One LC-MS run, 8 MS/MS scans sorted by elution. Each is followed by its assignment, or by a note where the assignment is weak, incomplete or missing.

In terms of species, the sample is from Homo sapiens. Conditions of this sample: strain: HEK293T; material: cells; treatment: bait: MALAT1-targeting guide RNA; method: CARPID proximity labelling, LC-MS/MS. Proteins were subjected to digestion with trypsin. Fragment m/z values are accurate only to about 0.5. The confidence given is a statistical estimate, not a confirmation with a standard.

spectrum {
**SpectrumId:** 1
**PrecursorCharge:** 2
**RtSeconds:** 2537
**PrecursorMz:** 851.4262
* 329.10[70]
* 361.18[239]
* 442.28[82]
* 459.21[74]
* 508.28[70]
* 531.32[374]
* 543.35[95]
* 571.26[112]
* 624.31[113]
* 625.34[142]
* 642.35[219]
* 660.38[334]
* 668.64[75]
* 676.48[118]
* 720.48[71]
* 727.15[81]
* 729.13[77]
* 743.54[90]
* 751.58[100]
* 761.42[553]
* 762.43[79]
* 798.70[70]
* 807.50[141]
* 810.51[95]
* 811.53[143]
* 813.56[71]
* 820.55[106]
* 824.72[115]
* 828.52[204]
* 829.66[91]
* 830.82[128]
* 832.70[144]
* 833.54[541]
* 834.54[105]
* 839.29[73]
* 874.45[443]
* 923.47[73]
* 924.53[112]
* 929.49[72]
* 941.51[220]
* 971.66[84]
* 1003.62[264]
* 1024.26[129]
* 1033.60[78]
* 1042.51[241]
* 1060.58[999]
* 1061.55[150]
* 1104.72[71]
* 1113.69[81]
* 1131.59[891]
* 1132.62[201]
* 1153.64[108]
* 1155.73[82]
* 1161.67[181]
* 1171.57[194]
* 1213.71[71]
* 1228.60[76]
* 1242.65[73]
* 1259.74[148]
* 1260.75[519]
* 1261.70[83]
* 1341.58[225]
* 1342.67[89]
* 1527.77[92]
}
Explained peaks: y9 (1060.58); y10 (1131.59); y6 (761.42); y11 (1260.75); y7 (874.45); y4 (531.32); y5 (660.38); y8 (1003.62); b10 (1042.51); y2 (361.18); b13 (1341.58); b9 (941.51); b6 (642.35); b8 (828.52); y10 iso1 (1132.62); b11 (1171.57); y9 iso1 (1061.55); b6-17 (625.34); b6-18 (624.31); b5 (571.26); b9-17 (924.53); b11-18 (1153.64); a5 (543.35); b14 (1527.77); b8 iso1 (829.66); b13 iso1 (1342.67); y11 iso1 (1261.70); b4 (442.28); y6 iso1 (762.43); b12 (1228.60); y11-18 (1242.65); b9-18 (923.47); b3 (329.10)
Top candidate: VDNIQ[+0.9840]AGELTEGIWR, probability 0.95
Formula: C74H116N20O26; Calculated mass: 1700.8370 Da; Protein: FACT complex subunit SSRP1 (SSRP1, Q08945); Residues: 40-54; Observed mass: 1700.838 Da

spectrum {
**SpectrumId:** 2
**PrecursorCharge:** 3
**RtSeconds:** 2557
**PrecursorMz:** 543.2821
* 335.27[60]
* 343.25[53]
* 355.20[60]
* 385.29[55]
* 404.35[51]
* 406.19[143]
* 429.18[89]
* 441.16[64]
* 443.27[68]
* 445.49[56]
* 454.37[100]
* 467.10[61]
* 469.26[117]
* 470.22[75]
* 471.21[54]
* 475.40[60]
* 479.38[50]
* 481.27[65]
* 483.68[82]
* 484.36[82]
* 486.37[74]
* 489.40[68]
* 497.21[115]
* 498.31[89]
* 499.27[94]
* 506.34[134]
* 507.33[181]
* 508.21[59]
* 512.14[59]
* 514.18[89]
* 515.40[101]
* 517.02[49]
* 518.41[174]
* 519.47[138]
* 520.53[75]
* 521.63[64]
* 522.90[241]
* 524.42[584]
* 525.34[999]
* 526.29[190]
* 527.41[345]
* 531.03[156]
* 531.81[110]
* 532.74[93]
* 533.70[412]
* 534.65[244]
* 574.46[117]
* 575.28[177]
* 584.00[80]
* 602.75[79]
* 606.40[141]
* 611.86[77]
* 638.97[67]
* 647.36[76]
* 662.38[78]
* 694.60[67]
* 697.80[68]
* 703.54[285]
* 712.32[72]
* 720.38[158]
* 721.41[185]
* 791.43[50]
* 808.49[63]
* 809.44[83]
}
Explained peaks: y10^2 (527.41); b5 (575.28); y7 (720.38); y4 (406.19); y6 (606.40); b7 (809.44); y9^2 (483.68); y11^2 (584.00); b6 (662.38); b11^2 (611.86); b12^2 (647.36); y3 (335.27)
Top candidate: GFQQ[+0.9840]ISFVNSIATSK, probability 0.75; else GFQ[+0.9840]QISFVNSIATSK, probability 0.20
Same sequence; the site is what is uncertain.
Protein: DNA topoisomerase 2-alpha (TOP2A, P11388); Residues: 307-321; Observed mass: 1626.824 Da

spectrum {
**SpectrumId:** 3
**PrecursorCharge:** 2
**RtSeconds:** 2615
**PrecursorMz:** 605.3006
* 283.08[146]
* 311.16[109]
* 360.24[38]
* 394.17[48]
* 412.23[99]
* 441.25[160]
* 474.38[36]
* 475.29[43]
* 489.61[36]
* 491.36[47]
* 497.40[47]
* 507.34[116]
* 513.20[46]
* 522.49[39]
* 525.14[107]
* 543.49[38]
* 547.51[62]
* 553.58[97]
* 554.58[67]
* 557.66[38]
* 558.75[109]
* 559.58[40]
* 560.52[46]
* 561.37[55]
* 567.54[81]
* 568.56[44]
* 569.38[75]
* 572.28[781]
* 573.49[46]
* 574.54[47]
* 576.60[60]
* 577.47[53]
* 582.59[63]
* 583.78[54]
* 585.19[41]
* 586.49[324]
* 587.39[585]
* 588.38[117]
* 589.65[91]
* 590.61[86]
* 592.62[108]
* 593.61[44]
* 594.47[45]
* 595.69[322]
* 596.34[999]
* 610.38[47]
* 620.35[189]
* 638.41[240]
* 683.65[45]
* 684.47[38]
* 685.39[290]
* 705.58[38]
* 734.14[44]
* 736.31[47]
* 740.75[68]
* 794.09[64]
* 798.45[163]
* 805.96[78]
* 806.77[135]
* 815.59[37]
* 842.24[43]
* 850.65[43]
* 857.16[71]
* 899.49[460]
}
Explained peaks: p-18^2 (596.34); y5 (572.28); y8 (899.49); y6 (685.39); b5 (638.41); b5-18 (620.35); y7 (798.45); y8-18^2 (441.25); a2 (283.08); b4-18 (507.34); b2 (311.16); b3 (412.23); b3-18 (394.17); a5 (610.38); y4 (475.29)
Top candidate: FYTLIPHDFG, probability 0.99
Formula: C60H80N12O15; Calculated mass: 1208.5866 Da; Protein: Poly [ADP-ribose] polymerase 1 (PARP1, P09874); Residues: 736-745; Observed mass: 1208.587 Da; Peptide ends: one end was not made by the enzyme

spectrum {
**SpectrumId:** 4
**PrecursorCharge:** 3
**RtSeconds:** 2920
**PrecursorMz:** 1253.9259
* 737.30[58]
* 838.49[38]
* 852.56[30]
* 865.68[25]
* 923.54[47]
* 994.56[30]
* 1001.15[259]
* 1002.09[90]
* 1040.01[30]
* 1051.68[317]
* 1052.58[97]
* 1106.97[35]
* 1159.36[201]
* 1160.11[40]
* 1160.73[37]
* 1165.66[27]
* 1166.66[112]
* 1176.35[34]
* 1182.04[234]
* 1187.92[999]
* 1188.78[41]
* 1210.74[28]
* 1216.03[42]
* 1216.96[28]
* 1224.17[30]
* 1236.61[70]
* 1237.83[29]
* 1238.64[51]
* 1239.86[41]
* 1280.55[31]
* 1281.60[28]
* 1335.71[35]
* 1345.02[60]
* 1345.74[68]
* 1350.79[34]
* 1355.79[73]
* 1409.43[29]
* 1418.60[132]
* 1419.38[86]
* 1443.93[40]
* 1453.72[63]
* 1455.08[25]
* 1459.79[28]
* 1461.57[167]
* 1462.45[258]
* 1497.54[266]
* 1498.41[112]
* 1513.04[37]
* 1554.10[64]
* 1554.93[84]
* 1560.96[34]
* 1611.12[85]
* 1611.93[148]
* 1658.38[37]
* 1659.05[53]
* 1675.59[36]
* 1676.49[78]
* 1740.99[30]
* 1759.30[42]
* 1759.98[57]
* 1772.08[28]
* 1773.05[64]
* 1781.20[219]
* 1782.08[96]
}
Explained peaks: y34^3 (1187.92); y21^2 or y11 (1051.68); y29^2 (1497.54); y20^2 (1001.15); y34^2 (1781.20); y23^2 (1159.36); y28^2 or y15-18 (1461.57); y27^2 (1418.60); y12 (1166.66); y31^2 (1611.12); y7 (737.30); b16 (1759.98); y9 (923.54); y24^2 (1216.03); b8 (838.49); y14 (1350.79); y25^2 (1280.55); y8 (852.56); y10 (994.56)
Top candidate: AQPLEDLASFQELSQ[+0.9840]TPGHTEELAN[+0.9840]GAADSFTSAPK, probability 0.75; else AQPLEDLASFQ[+0.9840]ELSQTPGHTEELAN[+0.9840]GAADSFTSAPK, probability 0.10
Same sequence; the site is what is uncertain.
Protein: Proliferation marker protein Ki-67 (MKI67, P46013); Residues: 2912-2947; Observed mass: 3758.756 Da

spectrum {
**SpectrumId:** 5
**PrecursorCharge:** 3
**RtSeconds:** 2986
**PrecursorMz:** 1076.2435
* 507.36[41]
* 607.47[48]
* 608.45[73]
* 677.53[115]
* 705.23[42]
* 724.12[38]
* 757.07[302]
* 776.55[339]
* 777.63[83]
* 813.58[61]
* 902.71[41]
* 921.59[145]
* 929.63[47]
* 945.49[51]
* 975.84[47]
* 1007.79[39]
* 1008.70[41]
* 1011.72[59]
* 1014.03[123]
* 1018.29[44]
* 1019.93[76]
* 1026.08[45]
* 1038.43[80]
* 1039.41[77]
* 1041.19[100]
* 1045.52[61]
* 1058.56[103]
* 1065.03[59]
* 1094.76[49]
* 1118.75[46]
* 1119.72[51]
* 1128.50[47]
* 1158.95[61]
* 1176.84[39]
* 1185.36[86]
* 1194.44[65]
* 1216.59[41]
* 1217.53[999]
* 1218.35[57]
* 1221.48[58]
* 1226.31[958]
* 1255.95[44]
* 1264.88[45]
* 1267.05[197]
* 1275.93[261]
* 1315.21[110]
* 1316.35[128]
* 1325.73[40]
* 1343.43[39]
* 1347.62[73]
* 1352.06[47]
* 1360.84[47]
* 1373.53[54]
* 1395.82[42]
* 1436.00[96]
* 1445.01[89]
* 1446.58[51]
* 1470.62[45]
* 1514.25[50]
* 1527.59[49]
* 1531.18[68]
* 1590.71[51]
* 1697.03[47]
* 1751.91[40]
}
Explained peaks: y24-18^2 (1217.53); y24^2 (1226.31); b9 (776.55); y25^2 or y11 (1275.93); y25-18^2 (1267.05); y26-18^2 (1316.35); b8 (677.53); y20-18^2 (1041.19); y29-18^2 (1436.00); y29^2 (1445.01); b9 iso1 (777.63); y7 (813.58); y9-18 (1011.72); b19 (1697.03); b31^2 (1470.62); b23^2 (1026.08); b6 (507.36); y10 (1176.84)
Top candidate: VAPAPAAVVPPTGPGM[+15.9949]APVPTGVFTDIPISN[+0.9840]IR, probability 0.65; else VAPAPAAVVPPTGP[+15.9949]GMAPVPTGVFTDIPISN[+0.9840]IR, probability 0.05
Same sequence; the site is what is uncertain.
Observed mass: 3225.709 Da

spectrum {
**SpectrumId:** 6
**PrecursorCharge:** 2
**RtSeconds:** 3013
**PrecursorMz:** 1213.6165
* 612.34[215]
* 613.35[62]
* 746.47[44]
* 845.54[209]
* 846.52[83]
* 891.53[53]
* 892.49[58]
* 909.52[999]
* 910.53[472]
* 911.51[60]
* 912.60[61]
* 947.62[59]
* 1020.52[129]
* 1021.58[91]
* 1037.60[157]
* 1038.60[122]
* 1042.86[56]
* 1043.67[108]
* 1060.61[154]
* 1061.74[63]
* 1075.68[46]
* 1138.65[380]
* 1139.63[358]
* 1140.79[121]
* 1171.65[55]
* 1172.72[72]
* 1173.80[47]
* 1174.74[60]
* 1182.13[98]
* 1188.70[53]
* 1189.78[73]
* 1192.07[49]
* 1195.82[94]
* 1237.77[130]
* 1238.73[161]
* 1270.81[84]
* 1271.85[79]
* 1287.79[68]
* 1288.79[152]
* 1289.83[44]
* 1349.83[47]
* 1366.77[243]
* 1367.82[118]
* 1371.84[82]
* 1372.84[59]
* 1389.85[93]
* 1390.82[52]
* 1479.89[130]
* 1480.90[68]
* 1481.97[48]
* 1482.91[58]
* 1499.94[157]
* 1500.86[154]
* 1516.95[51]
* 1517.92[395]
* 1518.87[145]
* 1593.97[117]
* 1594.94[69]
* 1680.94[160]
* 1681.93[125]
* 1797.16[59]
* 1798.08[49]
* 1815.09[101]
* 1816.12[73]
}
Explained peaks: y8 (909.52); y8 iso1 (910.53); b14 (1517.92); y10 (1138.65); y12 (1366.77); y5 (612.34); y15 (1680.94); b14-18 (1499.94); y9 (1037.60); b10 (1060.61); b12 (1288.79); b14 iso1 (1518.87); y11 (1237.77); y13 (1479.89); y9-17 (1020.52); y15 iso1 (1681.93); y9 iso1 (1038.60); y12 iso1 (1367.82); y14 (1593.97); b10-17 (1043.67); b17 (1815.09); b13 (1389.85); y9-17 iso1 (1021.58); b12-18 (1270.81); b13-18 (1371.84); b11 (1189.78); b17 iso1 (1816.12); b11-17 (1172.72); y14 iso1 (1594.94); y13 iso1 (1480.90); b10 iso1 (1061.74); y5 iso1 (613.35); b9 (947.62); b17-18 (1797.16); y8-17 (892.49); b11-18 (1171.65); y8-18 (891.53); b13 iso1 (1390.82); y12-17 (1349.83); b11-17 iso1 (1173.80); b7 (746.47); b12 iso1 (1289.83)
Top candidate: LLDFGSLSNLQ[+0.9840]VTQPTVGM[+15.9949]NFK, probability 0.85
Formula: C108H172N26O35S; Calculated mass: 2425.2199 Da; Protein: Small ribosomal subunit protein eS17 (RPS17, P08708); Residues: 108-129; Observed mass: 2425.218 Da

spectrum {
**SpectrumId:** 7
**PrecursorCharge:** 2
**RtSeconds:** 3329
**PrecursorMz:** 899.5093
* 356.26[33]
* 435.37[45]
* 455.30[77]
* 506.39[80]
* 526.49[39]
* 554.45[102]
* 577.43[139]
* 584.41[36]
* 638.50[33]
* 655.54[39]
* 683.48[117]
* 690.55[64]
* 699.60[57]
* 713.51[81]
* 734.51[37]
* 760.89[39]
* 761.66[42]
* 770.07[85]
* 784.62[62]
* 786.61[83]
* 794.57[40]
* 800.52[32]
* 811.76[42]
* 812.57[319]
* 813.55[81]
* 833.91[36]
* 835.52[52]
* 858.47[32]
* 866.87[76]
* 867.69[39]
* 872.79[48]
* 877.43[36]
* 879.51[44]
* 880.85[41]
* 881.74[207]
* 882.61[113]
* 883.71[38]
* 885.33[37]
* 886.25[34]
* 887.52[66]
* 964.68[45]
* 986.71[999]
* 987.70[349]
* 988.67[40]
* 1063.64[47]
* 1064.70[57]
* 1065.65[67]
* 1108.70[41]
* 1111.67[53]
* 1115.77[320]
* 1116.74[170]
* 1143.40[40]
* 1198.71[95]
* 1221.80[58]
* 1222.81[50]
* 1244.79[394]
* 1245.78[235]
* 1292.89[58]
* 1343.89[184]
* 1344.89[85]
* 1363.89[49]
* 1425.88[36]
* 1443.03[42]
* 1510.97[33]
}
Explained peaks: y9 (986.71); y11 (1244.79); y9 iso1 (987.70); y10 (1115.77); b7 (812.57); y11 iso1 (1245.78); y12 (1343.89); y10 iso1 (1116.74); y5 (577.43); b6 (683.48); b5 (554.45); y12 iso1 (1344.89); y14^2 (786.61); b7 iso1 (813.55); y4 (506.39); y6 (690.55); a7 (784.62); b11 (1221.80); b12 (1292.89); b11 iso1 (1222.81); b13 (1363.89); y3 (435.37); y13 (1443.03); y7 (761.66); b10 (1108.70); b7-18 (794.57); a6 (655.54); a5 (526.49); y13-17 (1425.88); b3 (356.26); b14 (1510.97)
Top candidate: LLQ[+0.9840]VVEEPQALAAFLR, probability 0.98
Formula: C83H136N20O24; Calculated mass: 1797.0036 Da; Protein: Glutamate-rich WD repeat-containing protein 1 (GRWD1, Q9BQ67); Residues: 183-198; Observed mass: 1797.004 Da

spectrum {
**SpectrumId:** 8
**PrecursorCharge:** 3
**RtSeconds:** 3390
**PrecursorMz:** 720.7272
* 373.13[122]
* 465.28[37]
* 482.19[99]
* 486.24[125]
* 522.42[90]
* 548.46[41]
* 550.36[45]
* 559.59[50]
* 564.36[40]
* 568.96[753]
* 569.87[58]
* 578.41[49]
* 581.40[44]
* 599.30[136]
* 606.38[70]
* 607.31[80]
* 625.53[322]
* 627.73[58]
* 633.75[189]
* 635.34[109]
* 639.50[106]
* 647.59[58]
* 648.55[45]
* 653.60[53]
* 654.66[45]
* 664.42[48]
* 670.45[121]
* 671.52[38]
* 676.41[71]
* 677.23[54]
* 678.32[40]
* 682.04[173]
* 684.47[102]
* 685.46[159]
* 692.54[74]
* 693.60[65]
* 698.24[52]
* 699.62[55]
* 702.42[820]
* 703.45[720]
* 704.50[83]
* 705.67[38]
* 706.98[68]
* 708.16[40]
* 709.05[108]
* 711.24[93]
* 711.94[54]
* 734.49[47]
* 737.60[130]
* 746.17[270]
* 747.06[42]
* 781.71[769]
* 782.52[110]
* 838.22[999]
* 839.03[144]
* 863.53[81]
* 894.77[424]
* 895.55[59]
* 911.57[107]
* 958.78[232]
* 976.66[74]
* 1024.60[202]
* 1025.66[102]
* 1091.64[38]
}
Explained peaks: y16^2 (838.22); y15^2 (781.71); y11^2 (568.96); y17^2 (894.77); y12^2 (625.53); y14^2 (746.17); y18^2 (958.78); b9 (1024.60); y13^2 (682.04); b5 (599.30); b4 (486.24); b3 (373.13); b6 (670.45); b8 (911.57); y18^3 (639.50); b9 iso1 (1025.66); y7 (676.41); b5-18 (581.40); b6 iso1 (671.52)
Top candidate: DEQILAQLLPLLHGNVN[+0.9840]GSK, probability 0.75; else DEQILAQLLPLLHGN[+0.9840]VNGSK, probability 0.15
Same sequence; the site is what is uncertain.
Protein: Chromatin assembly factor 1 subunit A (CHAF1A, Q13111); Residues: 732-751; Observed mass: 2159.160 Da